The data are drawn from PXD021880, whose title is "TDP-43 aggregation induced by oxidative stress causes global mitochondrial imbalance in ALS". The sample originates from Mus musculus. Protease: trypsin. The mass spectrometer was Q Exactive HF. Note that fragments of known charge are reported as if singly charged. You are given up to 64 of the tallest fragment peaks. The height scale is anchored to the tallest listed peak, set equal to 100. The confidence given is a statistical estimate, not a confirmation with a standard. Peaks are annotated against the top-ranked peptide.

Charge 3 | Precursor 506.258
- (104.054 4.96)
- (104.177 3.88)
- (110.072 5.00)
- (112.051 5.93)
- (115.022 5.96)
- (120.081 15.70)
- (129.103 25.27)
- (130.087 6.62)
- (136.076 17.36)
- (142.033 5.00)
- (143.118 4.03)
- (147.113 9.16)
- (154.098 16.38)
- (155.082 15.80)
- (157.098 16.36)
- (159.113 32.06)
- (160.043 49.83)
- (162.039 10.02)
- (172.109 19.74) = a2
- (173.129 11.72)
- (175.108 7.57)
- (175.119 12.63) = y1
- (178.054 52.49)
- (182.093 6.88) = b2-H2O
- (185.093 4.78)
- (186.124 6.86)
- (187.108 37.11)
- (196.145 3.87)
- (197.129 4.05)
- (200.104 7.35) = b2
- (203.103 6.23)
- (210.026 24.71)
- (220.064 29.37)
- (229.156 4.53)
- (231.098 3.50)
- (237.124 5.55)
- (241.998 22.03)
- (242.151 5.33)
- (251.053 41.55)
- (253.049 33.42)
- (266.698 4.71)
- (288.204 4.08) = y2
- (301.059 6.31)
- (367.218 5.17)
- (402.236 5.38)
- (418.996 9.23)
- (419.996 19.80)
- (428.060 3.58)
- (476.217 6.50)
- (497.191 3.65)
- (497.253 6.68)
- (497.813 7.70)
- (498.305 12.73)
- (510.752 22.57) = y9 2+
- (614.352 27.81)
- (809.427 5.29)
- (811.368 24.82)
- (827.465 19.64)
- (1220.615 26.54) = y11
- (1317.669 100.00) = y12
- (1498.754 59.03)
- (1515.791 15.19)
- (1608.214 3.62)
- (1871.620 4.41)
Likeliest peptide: QAPSISDSEGKEIR, probability 90%
Molecular formula: C62H105N19O25 | Calculated monoisotopic mass: 1515.7529 Da | Explained intensity: 20% | Backbone bonds with an ion: 5 of 13 | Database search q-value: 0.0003 | Neutral mass: 1515.752 Da